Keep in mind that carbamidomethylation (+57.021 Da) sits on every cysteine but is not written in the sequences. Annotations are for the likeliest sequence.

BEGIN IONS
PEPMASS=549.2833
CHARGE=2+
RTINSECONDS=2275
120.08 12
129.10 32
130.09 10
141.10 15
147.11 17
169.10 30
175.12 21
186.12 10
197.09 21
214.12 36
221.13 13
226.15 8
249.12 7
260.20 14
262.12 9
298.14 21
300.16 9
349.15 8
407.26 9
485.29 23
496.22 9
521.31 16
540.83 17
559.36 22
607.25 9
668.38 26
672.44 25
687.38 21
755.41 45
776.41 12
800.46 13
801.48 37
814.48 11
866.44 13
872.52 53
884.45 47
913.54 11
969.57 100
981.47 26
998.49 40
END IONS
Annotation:
mz,ion
147.11,y1 +K
260.20,y2 +L
407.26,y3 +F
521.31,y4 +N
668.38,y5 +F
755.41,y6 +S
884.45,y7 +E
998.49,y8 +N
214.12,b2 +VN
129.10,y1-H2O
130.09,y1-NH3
866.44,y7-H2O
981.47,y8-NH3
197.09,b2-NH3
186.12,a2
349.15,SFN internal
496.22,SFNF internal
120.08,immonium F
Putative peptide: VNESFNFLK, 0.99
Mods: none | Calculated mass: 1096.5553 Da | Mass error: -3.0 ppm | Explained intensity: 45% | Backbone bonds with an ion: 8 of 8 | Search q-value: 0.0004 | Protein match: Histidine ammonia-lyase (Fjoh_1109, A5FKY3) | Species: Flavobacterium johnsoniae | Order taken from the database: none

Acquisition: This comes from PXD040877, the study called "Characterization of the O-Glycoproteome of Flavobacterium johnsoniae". Taxon: Flavobacterium johnsoniae UW101. Experimental condition: strain: UW101; extract: SDS-PAGE gel bands, trypsin digest. Enzymatic digestion was performed using trypsin. The peptides were measured on Orbitrap Fusion Lumos.